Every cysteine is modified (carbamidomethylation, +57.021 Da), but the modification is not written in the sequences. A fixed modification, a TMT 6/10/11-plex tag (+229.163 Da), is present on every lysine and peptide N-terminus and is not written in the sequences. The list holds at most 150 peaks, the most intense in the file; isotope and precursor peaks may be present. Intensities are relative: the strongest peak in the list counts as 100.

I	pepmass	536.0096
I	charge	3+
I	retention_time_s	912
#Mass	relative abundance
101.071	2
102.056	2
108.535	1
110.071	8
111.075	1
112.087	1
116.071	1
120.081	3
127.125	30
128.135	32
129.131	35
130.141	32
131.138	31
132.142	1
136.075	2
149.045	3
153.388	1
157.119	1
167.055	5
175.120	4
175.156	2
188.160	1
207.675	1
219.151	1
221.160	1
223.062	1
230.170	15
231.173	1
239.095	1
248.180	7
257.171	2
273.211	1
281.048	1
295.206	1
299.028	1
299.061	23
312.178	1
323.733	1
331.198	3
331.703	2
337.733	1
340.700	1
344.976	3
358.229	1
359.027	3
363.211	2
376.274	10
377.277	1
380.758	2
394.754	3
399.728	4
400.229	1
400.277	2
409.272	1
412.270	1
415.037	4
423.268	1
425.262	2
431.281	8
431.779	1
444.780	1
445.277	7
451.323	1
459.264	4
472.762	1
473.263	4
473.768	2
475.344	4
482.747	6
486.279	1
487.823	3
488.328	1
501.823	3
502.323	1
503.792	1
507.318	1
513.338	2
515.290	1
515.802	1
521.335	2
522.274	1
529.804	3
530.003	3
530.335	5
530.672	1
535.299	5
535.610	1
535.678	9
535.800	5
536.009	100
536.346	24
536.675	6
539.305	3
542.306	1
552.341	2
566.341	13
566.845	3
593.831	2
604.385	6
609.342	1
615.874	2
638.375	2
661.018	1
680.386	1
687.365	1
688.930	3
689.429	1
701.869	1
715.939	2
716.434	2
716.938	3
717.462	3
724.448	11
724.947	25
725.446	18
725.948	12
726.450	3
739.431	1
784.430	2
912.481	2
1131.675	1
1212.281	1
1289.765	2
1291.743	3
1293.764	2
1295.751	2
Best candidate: KSNTLEVK - near certain
Mods: only the fixed ones | Monoisotopic mass: 1605.0070 Da | Explained intensity: 57% | Cleavages seen: 6 of 7 | Neutral mass: 1605.007 Da | Stretches of unproven order: K1-S2
Fragment annotation:
ion	m/z
prec+++	536.01
reporter ion	129.13
reporter ion	130.14
reporter ion	128.14
reporter ion	131.14
reporter ion	127.13
prec+++ 13C	536.35
whole tag	230.17
b6++	566.34
y1	376.27
b4++	445.28
prec+++ 13C2	536.68
y3	604.39
prec-NH3+++	530.34
y2	475.34
y4	717.46
b5++	501.82
prec-H2O+++	530.00
b6++ 13C	566.85
b3++	394.75
b7++	615.87
E immonium	102.06
b6	1131.68
reporter ion 13C	132.14
b5++ 13C	502.32
b2++	337.73
prec-NH3+++ 13C	530.67
whole tag 13C	231.17
y1 13C	377.28

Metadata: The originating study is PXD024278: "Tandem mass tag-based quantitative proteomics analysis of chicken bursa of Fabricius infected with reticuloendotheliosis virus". This sample is of Gallus gallus origin. The sample: strain: specific-pathogen-free chicken; material: bursa of Fabricius; fraction: 8. For digestion, trypsin was used. Fragment spectra were generated by HCD and measured on Q Exactive Plus.